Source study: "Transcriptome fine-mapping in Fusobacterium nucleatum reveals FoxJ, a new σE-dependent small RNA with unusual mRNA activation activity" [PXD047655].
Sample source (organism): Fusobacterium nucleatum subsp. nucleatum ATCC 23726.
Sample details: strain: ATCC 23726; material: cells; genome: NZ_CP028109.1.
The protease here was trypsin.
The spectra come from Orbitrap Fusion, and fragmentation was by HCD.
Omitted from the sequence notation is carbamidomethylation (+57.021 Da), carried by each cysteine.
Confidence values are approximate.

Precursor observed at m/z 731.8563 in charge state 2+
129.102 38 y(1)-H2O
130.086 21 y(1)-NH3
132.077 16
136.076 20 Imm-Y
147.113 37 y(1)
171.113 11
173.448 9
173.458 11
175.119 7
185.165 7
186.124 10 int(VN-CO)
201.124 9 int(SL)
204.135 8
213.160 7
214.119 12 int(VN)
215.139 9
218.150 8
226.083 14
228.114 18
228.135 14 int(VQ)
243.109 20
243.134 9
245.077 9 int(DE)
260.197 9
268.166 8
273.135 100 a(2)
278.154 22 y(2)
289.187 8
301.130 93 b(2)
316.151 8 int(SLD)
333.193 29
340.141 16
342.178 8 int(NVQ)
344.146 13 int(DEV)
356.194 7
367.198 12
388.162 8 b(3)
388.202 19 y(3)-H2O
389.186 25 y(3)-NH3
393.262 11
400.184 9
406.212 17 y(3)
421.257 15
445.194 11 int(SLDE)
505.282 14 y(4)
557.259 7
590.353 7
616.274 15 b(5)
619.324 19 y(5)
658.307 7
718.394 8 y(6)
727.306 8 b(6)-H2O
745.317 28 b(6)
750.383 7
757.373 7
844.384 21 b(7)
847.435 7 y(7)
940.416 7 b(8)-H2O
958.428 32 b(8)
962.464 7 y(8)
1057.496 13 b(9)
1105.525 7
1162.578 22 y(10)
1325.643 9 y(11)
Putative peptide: HYSLDEVNVQMK (confidence 99%)
Mods: none
Molecular formula: C63H99N17O21S
Calculated monoisotopic mass: 1461.6922 Da
Mass error: +4.0 ppm
Share of listed intensity explained: 69%
Bond coverage: 11 of 11
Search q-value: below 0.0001
Species: Fusobacterium nucleatum
Residues whose order the peaks leave open: none